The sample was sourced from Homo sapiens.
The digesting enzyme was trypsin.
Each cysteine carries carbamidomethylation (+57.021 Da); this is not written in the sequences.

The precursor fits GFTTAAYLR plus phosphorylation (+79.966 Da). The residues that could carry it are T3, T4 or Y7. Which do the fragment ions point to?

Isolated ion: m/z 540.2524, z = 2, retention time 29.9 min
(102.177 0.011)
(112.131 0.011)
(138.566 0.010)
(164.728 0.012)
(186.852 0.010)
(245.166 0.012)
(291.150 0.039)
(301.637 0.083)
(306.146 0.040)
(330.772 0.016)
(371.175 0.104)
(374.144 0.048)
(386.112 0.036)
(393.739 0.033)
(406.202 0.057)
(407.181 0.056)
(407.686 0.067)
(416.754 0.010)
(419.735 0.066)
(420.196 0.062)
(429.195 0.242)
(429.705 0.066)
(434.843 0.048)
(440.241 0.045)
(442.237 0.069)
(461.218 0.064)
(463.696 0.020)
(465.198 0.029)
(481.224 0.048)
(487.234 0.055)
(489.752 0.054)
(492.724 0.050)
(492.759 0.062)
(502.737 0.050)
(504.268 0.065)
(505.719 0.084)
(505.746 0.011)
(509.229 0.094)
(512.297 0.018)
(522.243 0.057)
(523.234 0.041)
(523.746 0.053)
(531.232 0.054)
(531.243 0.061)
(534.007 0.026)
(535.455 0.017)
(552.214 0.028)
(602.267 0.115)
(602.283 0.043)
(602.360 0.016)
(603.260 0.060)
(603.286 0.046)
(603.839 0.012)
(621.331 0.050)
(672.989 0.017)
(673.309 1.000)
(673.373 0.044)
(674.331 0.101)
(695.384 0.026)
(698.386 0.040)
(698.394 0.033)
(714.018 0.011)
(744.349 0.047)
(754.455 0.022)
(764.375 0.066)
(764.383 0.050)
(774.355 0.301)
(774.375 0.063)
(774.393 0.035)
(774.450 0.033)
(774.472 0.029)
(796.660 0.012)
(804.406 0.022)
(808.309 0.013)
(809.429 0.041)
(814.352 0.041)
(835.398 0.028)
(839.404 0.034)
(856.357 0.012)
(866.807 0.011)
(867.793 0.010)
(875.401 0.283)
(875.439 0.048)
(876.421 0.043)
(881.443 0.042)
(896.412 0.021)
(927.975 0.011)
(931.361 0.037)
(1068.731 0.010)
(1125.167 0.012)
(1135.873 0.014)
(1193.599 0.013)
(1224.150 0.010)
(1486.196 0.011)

The location is Y7: GFTTAAY[Phospho]LR. Y7 fits y4^2+ at 301.637, y4 at 602.267 and y5 at 673.309; the alternative, T4, fails to. With the modification on Y7 there is a fit to y4 at 602.267, y5 at 673.309 and y6 at 774.355; with it on T3 there is not.

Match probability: 99%
Identified fragments: 301.64 = y4^2+, 306.15 = b3, 386.11 = int(AAY[Phospho]), 429.20 = y7-18^2+, 502.74 = y8-18^2+, 531.23 = y3, 531.24 = prec-18^2+, 602.27 = y4, 673.31 = y5, 774.36 = y6, 875.40 = y7